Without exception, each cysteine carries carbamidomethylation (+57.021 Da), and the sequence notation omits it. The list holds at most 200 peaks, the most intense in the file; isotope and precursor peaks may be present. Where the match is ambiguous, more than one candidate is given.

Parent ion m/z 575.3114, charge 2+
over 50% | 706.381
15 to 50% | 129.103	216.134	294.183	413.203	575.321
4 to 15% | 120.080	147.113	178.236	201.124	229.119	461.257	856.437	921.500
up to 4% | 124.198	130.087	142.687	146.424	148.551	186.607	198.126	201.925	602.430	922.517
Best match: LDSKPLSDFK
Probability correct: 90%
Modified residues: none
Monoisotopic mass: 1148.6077 Da
Precursor error: +0.4 ppm
Backbone bonds with an ion: 4 of 9
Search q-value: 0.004
Species: Trichoplusia ni
Residues whose order the peaks leave open: L1-D2, S3-K4, P5-D8
Fragment ions:
- 147.113: y1
- 294.183: y2
- 706.381: y6
- 921.500: y8
- 461.257: y8^2+
- 229.119: b2
- 856.437: b8
- 129.103: y1-H2O
- 130.087: y1-NH3
- 201.124: a2
- 198.126: internal SK-H2O
- 216.134: internal SK
- 413.203: internal PLSD
- 120.080: Imm-F

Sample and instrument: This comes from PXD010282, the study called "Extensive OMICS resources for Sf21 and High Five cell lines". Species listed for the study: Spodoptera frugiperda and Trichoplusia ni. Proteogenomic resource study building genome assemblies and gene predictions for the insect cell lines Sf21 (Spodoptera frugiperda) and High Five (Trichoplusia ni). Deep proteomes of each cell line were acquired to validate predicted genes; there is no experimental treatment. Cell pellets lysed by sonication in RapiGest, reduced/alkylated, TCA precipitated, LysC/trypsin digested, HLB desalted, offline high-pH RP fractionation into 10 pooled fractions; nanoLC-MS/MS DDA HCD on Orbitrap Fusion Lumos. The sample: strain: High Five; material: cells; extract: tryptic peptides, high pH reversed-phase prefractionated; method: MaxQuant Andromeda peak list, HCD FTMS. Digestion protease: trypsin. Fragments with a clear isotope pattern were recalculated as singly charged ions.